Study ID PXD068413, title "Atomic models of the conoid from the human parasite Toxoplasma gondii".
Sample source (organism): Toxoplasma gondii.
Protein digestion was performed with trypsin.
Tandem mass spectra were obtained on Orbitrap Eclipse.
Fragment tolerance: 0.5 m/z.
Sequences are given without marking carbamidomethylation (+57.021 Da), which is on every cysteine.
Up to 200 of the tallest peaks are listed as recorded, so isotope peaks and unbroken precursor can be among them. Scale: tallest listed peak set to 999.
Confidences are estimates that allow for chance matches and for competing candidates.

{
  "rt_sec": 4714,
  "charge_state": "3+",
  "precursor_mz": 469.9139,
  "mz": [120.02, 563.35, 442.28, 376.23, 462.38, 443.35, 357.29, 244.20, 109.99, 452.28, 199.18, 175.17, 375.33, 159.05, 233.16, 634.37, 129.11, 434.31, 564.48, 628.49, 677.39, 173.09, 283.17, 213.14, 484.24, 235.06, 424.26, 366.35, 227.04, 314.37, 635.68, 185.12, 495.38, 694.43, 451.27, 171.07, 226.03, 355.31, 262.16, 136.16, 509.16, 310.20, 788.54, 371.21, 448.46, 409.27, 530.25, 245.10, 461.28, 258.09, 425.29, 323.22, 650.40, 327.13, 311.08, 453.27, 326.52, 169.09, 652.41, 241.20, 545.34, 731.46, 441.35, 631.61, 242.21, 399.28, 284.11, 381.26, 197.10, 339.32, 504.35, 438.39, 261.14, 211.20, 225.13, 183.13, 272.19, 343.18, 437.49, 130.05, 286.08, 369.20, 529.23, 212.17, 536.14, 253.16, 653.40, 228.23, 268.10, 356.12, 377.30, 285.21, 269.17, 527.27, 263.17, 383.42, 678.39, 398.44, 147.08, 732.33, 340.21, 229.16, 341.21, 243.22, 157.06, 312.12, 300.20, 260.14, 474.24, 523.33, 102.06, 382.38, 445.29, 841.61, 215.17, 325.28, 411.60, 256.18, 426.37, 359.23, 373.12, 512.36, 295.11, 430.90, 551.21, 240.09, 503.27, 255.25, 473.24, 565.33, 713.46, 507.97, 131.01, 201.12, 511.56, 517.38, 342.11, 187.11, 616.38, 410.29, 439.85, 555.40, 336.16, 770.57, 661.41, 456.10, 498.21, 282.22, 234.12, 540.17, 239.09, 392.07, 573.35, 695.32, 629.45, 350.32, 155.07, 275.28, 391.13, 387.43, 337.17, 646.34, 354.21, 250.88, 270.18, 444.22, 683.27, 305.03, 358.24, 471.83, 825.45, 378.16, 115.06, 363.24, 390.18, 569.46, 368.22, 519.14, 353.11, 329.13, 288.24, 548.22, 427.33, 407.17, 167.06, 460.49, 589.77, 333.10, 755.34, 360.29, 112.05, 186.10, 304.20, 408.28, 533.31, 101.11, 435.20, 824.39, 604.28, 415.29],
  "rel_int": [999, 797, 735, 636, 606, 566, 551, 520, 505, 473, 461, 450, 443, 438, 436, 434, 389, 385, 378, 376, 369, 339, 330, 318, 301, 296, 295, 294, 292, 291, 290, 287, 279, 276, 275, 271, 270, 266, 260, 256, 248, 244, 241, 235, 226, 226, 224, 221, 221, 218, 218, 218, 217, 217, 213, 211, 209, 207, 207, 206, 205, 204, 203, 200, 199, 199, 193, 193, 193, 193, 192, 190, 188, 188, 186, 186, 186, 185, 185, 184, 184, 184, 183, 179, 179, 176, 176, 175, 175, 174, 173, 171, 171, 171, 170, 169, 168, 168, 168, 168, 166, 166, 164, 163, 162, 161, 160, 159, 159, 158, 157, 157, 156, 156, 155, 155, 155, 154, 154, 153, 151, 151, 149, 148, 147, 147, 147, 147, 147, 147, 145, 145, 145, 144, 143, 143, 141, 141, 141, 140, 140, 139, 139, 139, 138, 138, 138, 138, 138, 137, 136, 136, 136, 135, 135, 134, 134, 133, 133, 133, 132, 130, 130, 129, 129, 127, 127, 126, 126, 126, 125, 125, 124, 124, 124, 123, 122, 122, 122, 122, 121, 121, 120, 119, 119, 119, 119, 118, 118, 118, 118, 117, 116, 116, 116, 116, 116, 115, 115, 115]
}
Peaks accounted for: F immonium 120.02; y5 563.35; b3 376.23; y4 462.38; y1 175.17; y3 375.33; a2 233.16; y6 634.37; y5 M+1 564.48; b6 677.39; y2 262.16; y7 731.46; b3 M+1 377.30; b6 M+1 678.39; b4 523.33
Call: LFDFPGPATSLSR, high
Mods: none
Calculated mass: 1406.7194 Da
Error: +0.3 ppm
Bonds covered: 9 of 12
Protein: Uncharacterized protein (TGME49_227000, S8F125)
Protein positions: 110-122
Protein's organism: Toxoplasma gondii
Neutral mass: 1406.720 Da
Stretches of unproven order: L1-D3, P5-G6